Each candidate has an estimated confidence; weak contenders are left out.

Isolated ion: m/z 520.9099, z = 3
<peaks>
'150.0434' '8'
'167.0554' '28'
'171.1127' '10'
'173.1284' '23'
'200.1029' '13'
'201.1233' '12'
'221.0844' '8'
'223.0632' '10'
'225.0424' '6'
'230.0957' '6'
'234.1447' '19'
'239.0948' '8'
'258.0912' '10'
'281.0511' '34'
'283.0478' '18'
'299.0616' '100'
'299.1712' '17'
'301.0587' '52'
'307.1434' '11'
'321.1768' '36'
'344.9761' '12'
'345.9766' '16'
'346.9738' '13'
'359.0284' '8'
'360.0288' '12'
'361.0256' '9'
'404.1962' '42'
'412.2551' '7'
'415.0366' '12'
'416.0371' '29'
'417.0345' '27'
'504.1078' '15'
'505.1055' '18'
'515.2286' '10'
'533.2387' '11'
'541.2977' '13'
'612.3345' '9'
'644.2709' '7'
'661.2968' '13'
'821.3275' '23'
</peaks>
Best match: VAQLEAQC[+57.0215]QEPC[+57.0215]K (99%)
PTMs: carbamidomethylation on C8 and carbamidomethylation on C12 | Chemical formula: C63H105N19O23S2 | Monoisotopic mass: 1559.7072 Da | Matched intensity: 23% | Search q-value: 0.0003 | Observed mass: 1559.708 Da | Order not shown by the fragments: V1-A2, C12-K13
Ions assigned:
<peaks>
'150.0434' '8' (n/a)
'167.0554' '28' (n/a)
'171.1127' '10' (b2)
'173.1284' '23' (n/a)
'200.1029' '13' (n/a)
'201.1233' '12' (n/a)
'221.0844' '8' (n/a)
'223.0632' '10' (n/a)
'225.0424' '6' (n/a)
'230.0957' '6' (n/a)
'234.1447' '19' (n/a)
'239.0948' '8' (n/a)
'258.0912' '10' (n/a)
'281.0511' '34' (n/a)
'283.0478' '18' (n/a)
'299.0616' '100' (n/a)
'299.1712' '17' (b3)
'301.0587' '52' (n/a)
'307.1434' '11' (y2)
'321.1768' '36' (n/a)
'344.9761' '12' (n/a)
'345.9766' '16' (n/a)
'346.9738' '13' (n/a)
'359.0284' '8' (n/a)
'360.0288' '12' (n/a)
'361.0256' '9' (n/a)
'404.1962' '42' (y3)
'412.2551' '7' (b4)
'415.0366' '12' (n/a)
'416.0371' '29' (n/a)
'417.0345' '27' (n/a)
'504.1078' '15' (n/a)
'505.1055' '18' (n/a)
'515.2286' '10' (prec-NH3(3+))
'533.2387' '11' (y4)
'541.2977' '13' (b5)
'612.3345' '9' (b6)
'644.2709' '7' (y5-NH3)
'661.2968' '13' (y5)
'821.3275' '23' (y6)
</peaks>

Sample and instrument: Sample details: material: plasma. The protein sample was treated with trypsin for digestion. Tandem mass spectra were obtained by HCD.